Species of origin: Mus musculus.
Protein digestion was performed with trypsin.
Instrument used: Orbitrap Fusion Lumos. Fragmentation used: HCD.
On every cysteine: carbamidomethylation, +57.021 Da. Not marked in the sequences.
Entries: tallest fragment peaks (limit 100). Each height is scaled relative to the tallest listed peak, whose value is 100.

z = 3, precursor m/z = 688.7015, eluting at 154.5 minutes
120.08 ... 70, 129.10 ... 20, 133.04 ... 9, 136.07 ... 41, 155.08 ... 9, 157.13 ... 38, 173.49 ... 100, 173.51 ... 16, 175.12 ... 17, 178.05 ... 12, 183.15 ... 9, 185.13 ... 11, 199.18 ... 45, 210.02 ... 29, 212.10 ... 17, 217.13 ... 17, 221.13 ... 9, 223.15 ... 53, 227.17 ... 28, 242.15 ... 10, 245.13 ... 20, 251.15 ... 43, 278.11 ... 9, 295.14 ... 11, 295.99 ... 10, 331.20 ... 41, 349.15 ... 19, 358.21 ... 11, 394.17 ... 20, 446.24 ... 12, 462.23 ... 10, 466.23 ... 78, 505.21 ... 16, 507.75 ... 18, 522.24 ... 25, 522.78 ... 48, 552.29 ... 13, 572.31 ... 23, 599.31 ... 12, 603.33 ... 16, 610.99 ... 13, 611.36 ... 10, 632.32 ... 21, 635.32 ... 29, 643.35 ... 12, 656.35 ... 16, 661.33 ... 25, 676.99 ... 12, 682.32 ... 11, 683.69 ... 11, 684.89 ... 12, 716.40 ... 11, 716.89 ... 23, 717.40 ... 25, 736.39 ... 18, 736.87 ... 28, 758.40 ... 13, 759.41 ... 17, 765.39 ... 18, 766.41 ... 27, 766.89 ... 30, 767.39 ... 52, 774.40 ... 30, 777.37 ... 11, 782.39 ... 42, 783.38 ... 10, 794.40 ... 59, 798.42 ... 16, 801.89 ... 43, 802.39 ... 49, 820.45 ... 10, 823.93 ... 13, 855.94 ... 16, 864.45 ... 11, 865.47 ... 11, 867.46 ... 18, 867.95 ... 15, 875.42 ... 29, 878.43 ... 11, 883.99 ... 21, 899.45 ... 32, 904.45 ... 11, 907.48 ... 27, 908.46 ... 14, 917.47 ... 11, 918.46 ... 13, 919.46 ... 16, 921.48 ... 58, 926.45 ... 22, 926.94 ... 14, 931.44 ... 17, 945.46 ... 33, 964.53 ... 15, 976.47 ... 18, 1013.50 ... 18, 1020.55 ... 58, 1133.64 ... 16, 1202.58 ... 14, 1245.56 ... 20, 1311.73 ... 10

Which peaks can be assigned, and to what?
175.12 y1 | 446.24 y4 | 661.33 y6 | 774.40 y7 | 921.48 y8 | 1020.55 y9 | 1133.64 y10 | 907.48 y16²⁺ | 251.15 b2 | 552.29 b5 | 794.40 b7 | 931.44 b8 | 466.23 b8²⁺ | 522.78 b9²⁺ | 572.31 b10²⁺ | 759.41 b13²⁺ | 867.46 b15²⁺ | 904.45 y8-NH3 | 908.46 b16-NH3²⁺ | 223.15 a2 | 766.41 a7 | 120.08 immonium F

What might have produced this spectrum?
HIVSDLEHLVFINTDVGR
P(correct): 99%
Not ruled out: -

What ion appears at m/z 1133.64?
mz=1133.64; ion=y10; description=the last 10 residues (LVFINTDVGR), charge 1+

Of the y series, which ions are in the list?
y1, y4, y6, y7, y8, y9, y10 and y16.

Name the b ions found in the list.
b2, b5, b7, b8, b9, b10, b13 and b15.

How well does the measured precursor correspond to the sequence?
The computed m/z is 688.7006; the error is therefore +1.3 ppm.